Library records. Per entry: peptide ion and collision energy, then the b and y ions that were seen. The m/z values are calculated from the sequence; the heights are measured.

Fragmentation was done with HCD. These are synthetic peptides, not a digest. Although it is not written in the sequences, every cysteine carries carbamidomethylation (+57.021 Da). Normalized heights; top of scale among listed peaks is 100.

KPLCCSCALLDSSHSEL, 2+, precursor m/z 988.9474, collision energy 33
132.102[9.4] <y1>
226.155[59.6] <b2>
339.239[70.6] <b3>
348.177[14.1] <y3>
485.235[100.0] <y4>
499.270[19.4] <b4>
545.746[18.2] <b9++>
572.267[19.6] <y5>
659.299[47.2] <y6>
659.300[47.2] <b5>
746.332[19.6] <b6>
774.326[36.7] <y7>
887.411[23.6] <y8>
906.363[23.1] <b7>
977.400[82.1] <b8>

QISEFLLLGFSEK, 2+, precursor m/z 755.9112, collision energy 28
147.113[9.6] <y1>
242.150[24.8] <b2>
276.155[4.0] <y2>
329.182[17.3] <b3>
363.187[27.6] <y3>
458.225[12.3] <b4>
510.256[17.9] <y4>
527.303[3.3] <y9++>
567.277[100.0] <y5>
605.293[20.1] <b5>
680.361[74.4] <y6>
718.377[23.0] <b6>
793.445[76.7] <y7>
831.461[21.0] <b7>
906.529[66.5] <y8>
944.545[9.7] <b8>
1053.598[73.1] <y9>
1182.641[32.3] <y10>
1269.672[70.4] <y11>

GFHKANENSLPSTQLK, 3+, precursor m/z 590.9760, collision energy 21
147.113[0.9] <y1>
205.097[0.9] <b2>
337.198[28.1] <y6++>
342.156[2.2] <b3>
392.690[2.1] <b7++>
393.740[3.3] <y7++>
449.712[4.4] <b8++>
489.303[0.8] <y4>
493.228[21.6] <b9++>
549.770[68.6] <b10++>
576.335[2.5] <y5>
598.296[2.1] <b11++>
673.388[100.0] <y6>
692.336[1.1] <b13++>
715.386[4.1] <y13++>
783.915[4.5] <y14++>
786.472[4.5] <y7>
812.908[1.2] <b15++>
873.504[4.5] <y8>
985.449[3.1] <b9>
1098.533[6.6] <b10>

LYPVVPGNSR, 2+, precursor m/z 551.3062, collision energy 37
175.119[2.8] <y1>
262.151[0.9] <y2>
265.638[6.2] <y5++>
277.155[3.8] <b2>
315.172[1.8] <y6++>
374.207[0.7] <b3>
376.194[0.4] <y3>
413.233[2.9] <y8++>
433.215[3.3] <y4>
494.764[0.3] <y9++>
530.268[100.0] <y5>
572.344[0.1] <b5>
629.337[37.7] <y6>
728.405[13.0] <y7>
825.458[36.0] <y8>
988.521[0.4] <y9>

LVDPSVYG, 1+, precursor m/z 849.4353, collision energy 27
213.160[5.9] <b2>
239.103[7.3] <y2>
328.187[23.7] <b3>
338.171[6.9] <y3>
512.271[38.6] <b5>
522.256[100.0] <y5>
611.340[78.2] <b6>
637.283[17.3] <y6>
736.351[0.3] <y7>
774.403[26.4] <b7>

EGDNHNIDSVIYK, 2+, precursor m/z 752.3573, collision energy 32
147.113[38.2] <y1>
310.176[100.0] <y2>
423.260[25.3] <y3>
491.697[7.5] <b9++>
522.329[2.3] <y4>
541.231[2.0] <b10++>
544.790[13.4] <y9++>
553.200[14.4] <b5>
597.773[1.5] <b11++>
601.812[13.2] <y10++>
609.361[14.3] <y5>
659.325[1.5] <y11++>
667.243[15.1] <b6>
687.836[9.4] <y12++>
724.388[10.9] <y6>
780.327[15.6] <b7>
837.472[11.0] <y7>
895.354[15.5] <b8>
951.515[21.4] <y8>
982.386[16.7] <b9>
1081.454[30.8] <b10>
1088.573[6.8] <y9>
1194.539[29.6] <b11>
1357.602[5.7] <b12>

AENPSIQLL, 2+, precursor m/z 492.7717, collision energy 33
132.102[100.0] <y1>
201.087[25.8] <b2>
245.186[41.9] <y2>
315.130[14.2] <b3>
499.215[11.2] <b5>
612.299[9.9] <b6>
740.357[11.4] <b7>

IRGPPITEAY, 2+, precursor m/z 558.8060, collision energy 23
182.081[94.8] <y1>
253.118[64.7] <y2>
261.163[2.1] <b5++>
270.192[5.6] <b2>
368.229[10.1] <b7++>
382.161[10.3] <y3>
432.751[85.5] <b8++>
468.269[91.5] <b9++>
483.209[16.6] <y4>
634.404[59.2] <b6>
735.451[35.5] <b7>
847.420[5.3] <y8>
864.494[100.0] <b8>
935.531[92.2] <b9>

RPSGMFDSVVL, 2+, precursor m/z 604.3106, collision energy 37
132.102[15.2] <y1>
231.170[28.1] <y2>
254.161[4.8] <b2>
439.695[9.4] <b8++>
529.255[27.5] <b5>
676.324[11.5] <b6>
791.350[67.5] <b7>
878.383[100.0] <b8>
977.451[65.2] <b9>
1076.519[6.8] <b10>